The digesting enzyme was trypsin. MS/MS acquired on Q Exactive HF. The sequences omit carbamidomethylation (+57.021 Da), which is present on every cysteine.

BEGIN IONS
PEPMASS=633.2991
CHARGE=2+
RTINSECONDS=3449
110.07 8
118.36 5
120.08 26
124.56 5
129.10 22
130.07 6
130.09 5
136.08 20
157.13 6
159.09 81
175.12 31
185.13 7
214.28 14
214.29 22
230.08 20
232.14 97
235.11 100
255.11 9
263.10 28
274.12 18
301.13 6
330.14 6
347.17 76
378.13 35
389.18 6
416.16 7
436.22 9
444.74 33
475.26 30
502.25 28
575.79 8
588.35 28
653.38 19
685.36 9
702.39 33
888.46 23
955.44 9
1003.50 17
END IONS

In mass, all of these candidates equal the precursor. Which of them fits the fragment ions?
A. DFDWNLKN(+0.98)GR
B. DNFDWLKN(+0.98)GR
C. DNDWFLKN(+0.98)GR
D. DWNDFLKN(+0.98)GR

(A)

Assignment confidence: almost certain, 99%
Matched peaks: {"a2": 235.11, "y2": 232.14, "imm W": 159.09, "y3": 347.17, "b3": 378.13, "y7^2": 444.74, "y6": 702.39, "y1": 175.12, "y4": 475.26, "b2": 263.10, "y5": 588.35, "y8^2": 502.25, "imm F": 120.08, "y7": 888.46, "y8": 1003.50, "y6-NH3": 685.36, "y7-NH3^2": 436.22, "y9^2": 575.79, "internal-DWN": 416.16, "y3-NH3": 330.14, "internal-WN": 301.13}